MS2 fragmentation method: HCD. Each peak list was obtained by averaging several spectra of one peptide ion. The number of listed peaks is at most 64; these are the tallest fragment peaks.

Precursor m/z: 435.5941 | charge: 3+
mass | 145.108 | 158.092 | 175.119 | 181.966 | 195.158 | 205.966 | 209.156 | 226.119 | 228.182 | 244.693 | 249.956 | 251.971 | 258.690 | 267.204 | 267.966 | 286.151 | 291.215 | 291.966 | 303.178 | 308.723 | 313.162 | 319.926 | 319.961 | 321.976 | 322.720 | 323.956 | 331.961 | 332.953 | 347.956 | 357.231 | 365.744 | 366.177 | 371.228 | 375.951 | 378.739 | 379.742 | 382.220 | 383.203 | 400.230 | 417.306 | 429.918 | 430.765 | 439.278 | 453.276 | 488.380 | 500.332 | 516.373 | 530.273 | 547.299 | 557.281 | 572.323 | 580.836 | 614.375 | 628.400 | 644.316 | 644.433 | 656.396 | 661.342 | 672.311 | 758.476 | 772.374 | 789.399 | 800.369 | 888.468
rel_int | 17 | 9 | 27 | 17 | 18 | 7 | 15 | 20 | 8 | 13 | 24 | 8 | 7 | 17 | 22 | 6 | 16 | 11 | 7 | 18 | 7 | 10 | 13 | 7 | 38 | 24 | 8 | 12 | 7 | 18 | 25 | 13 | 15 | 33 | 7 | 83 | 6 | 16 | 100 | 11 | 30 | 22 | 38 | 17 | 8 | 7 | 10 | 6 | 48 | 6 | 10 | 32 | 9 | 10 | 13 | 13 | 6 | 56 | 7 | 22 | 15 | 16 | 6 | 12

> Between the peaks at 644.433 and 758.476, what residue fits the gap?
They sit 114.043 apart, and that matches asparagine (N) (residue mass 114.043).

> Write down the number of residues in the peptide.
Its length is 8 residues.

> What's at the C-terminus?
Arginine [R].

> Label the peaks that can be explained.
y1 +R at 175.119; y2 +Q at 303.178; y3 +P at 400.230; y4 +F at 547.299; y5 +N at 661.342; y6 +Q at 789.399; y7 +V at 888.468; b1 +(+144.10)-K(+144.10) at 417.306; b1^2 at 209.156; b2 +V at 516.373; b2^2 at 258.690; b3 +Q at 644.433; b3^2 at 322.720; b4 +N at 758.476; b4^2 at 379.742; b5^2 +F at 453.276; y1-NH3 at 158.092; y2-NH3 at 286.151; y3-H2O at 382.220; y3-NH3 at 383.203; y4-NH3 at 530.273; y5-NH3 at 644.316; y6-NH3 at 772.374; b4-NH3^2 at 371.228; a2 at 488.380; parent-NH3^3 at 429.918; int(PQ) at 226.119; tag ion at 145.108

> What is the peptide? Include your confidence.
(+144.10)-K(+144.10)VQNFPQR (very high)

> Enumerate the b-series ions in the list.
b1, b2, b3, b4 and b5.

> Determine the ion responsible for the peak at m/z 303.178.
m/z 303.178 corresponds to y2, i.e. the last 2 residues (QR), charge 1+.

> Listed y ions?
y1, y2, y3, y4, y5, y6 and y7.